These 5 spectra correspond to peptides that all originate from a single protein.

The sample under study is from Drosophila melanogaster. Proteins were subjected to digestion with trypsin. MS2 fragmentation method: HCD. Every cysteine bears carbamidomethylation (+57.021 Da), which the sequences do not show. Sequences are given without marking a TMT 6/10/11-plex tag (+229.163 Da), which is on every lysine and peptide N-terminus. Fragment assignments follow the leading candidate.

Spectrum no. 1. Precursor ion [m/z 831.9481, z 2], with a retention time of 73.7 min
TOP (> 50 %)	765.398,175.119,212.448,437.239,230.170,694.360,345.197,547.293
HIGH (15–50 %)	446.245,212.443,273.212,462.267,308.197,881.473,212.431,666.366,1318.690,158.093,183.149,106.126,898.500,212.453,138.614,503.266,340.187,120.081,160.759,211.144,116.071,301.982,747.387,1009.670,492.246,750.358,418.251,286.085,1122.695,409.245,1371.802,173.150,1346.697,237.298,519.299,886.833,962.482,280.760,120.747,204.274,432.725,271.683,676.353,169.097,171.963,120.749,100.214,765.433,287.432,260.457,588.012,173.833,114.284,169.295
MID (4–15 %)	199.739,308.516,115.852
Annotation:
765.398,b5
175.119,y1
437.239,PPLE internal
230.170,tag ion
694.360,b4
345.197,b1
547.293,b3
446.245,b2
462.267,y4
308.197,PPL internal
881.473,y8-NH3
666.366,a4
1318.690,y12
158.093,y1-NH3
898.500,y8
340.187,PLE internal
120.081,imm. F
747.387,b5-H2O
418.251,a2
519.299,a3
676.353,b4-H2O
Candidate peptides:
1. DTTFAPPLESTVR [0.99]

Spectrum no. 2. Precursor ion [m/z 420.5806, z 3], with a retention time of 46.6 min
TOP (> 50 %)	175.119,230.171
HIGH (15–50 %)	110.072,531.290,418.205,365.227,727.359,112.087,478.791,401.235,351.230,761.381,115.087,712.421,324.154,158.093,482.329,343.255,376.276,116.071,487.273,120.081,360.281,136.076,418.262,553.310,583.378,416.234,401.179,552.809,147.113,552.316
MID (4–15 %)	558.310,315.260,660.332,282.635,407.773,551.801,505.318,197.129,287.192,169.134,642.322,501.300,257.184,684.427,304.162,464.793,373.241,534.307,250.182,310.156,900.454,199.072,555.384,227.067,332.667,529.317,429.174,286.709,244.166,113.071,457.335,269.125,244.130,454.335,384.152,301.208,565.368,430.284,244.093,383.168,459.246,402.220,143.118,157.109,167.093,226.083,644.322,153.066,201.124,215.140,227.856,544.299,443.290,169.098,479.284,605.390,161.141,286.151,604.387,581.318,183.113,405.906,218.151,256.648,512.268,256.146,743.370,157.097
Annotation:
175.119,y1
230.171,tag ion
531.290,y4
418.205,y3
365.227,b4++
112.087,imm. R-NH3
478.791,b6++
761.381,y6
712.421,b4-NH3
158.093,y1-NH3
482.329,b2-NH3
343.255,b1
583.378,b3-NH3
401.179,y3-NH3
315.260,a1
660.332,y5
642.322,y5-H2O
304.162,y2
534.307,b7-H2O++
250.182,b2++
900.454,y7-NH3
459.246,y7++
157.109,y1-H2O
286.151,y2-H2O
743.370,y6-H2O
Candidate peptides:
1. LRTEINER [0.99]

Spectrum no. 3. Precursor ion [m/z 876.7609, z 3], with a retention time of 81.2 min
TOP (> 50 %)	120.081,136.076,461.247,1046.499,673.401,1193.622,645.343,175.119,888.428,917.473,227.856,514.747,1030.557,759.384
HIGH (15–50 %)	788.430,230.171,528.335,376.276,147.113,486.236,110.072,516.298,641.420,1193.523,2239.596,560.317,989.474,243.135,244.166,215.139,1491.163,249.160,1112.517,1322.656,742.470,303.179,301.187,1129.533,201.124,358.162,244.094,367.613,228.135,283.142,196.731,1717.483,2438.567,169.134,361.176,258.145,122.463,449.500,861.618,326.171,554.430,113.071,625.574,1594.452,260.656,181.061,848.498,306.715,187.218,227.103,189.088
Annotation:
136.076,imm. Y
461.247,y4
1046.499,b8
673.401,y6
1193.622,y10
645.343,b4
175.119,y1
888.428,b6
917.473,y8
1030.557,y9
759.384,b5
788.430,y7
230.171,tag ion
516.298,b3
1193.523,b9
560.317,y5
989.474,b7
243.135,LE internal
215.139,LE-CO internal
1322.656,y11
303.179,y2
1129.533,b9-CH4SO
358.162,LED internal
244.094,EN internal
258.145,VGT internal
Candidate peptides:
1. GQTENETGM(ox)LEYLEDIVGTQR [0.99]

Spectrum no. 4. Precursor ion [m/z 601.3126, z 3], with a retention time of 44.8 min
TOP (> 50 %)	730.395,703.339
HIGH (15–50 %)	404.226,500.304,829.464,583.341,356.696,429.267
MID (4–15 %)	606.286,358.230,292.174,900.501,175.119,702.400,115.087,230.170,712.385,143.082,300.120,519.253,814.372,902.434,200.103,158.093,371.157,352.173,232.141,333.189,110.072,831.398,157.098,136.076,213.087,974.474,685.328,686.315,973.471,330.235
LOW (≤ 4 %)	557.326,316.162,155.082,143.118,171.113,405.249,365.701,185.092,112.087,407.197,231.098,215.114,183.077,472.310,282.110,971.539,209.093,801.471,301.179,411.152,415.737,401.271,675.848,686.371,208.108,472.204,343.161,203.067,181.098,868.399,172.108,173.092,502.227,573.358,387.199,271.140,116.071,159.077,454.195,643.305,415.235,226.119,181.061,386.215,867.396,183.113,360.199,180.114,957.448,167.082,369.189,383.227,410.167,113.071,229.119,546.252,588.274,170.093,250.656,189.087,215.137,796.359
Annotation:
730.395,b5
703.339,y7
404.226,y4
500.304,b3
829.464,b6
583.341,b4-H2O
429.267,b2
606.286,y6
358.230,b1
900.501,b7
175.119,y1
702.400,a5
115.087,AA-CO internal
230.170,tag ion
712.385,b5-H2O
143.082,AA internal
300.120,PSD internal
519.253,y5
814.372,y8-NH3
902.434,y9
200.103,AQ internal
158.093,y1-NH3
371.157,PSDA internal
352.173,y7++
232.141,y2
333.189,y3
831.398,y8
157.098,PS-CO internal
213.087,TE-H2O internal
974.474,y10 13C
685.328,y7-H2O
686.315,y7-NH3
973.471,y10
330.235,a1
316.162,y3-NH3
155.082,AT-H2O internal
143.118,VA-CO internal
171.113,VA internal
185.092,PS internal
112.087,imm. R-NH3
407.197,y8-H2O++
231.098,TE internal
215.114,y2-NH3
472.310,a3
282.110,PSD-H2O internal
971.539,b8
801.471,a6
401.271,a2
472.204,PSDAT internal
203.067,SD internal
172.108,AQ-CO internal
173.092,AT internal
502.227,y5-NH3
387.199,y4-NH3
271.140,AAQ internal
159.077,TG internal
643.305,y13-NH3++
226.119,QP internal
386.215,y4-H2O
167.082,PS-H2O internal
229.119,EV internal
588.274,y6-H2O
Candidate peptides:
1. QAATEVAAQPSDATGR [0.99]

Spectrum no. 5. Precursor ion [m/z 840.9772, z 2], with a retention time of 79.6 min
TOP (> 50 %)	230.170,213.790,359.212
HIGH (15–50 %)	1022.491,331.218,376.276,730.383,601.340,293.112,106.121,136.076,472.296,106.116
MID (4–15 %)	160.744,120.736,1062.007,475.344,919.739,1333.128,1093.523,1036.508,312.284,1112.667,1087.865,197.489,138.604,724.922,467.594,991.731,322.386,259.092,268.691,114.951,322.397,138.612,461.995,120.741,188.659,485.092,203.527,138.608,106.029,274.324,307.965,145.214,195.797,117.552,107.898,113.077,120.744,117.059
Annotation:
230.170,tag ion
359.212,b1
1022.491,b6
331.218,a1
376.276,y1
730.383,b4
601.340,b3
136.076,imm. Y
472.296,b2
475.344,y2
1093.523,b7
Candidate peptides:
1. EIEEYEALVK [0.99]

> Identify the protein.
Structural maintenance of chromosomes protein (glu, Q9U6I2).

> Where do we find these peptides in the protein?
GQTENETGMLEYLEDIVGTQR (247-267), EIEEYEALVK (377-386), LRTEINER (584-591), DTTFAPPLESTVR (1353-1365), QAATEVAAQPSDATGR (1375-1390).

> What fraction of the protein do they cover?
They account for 68 of the protein's 1409 residues (5%).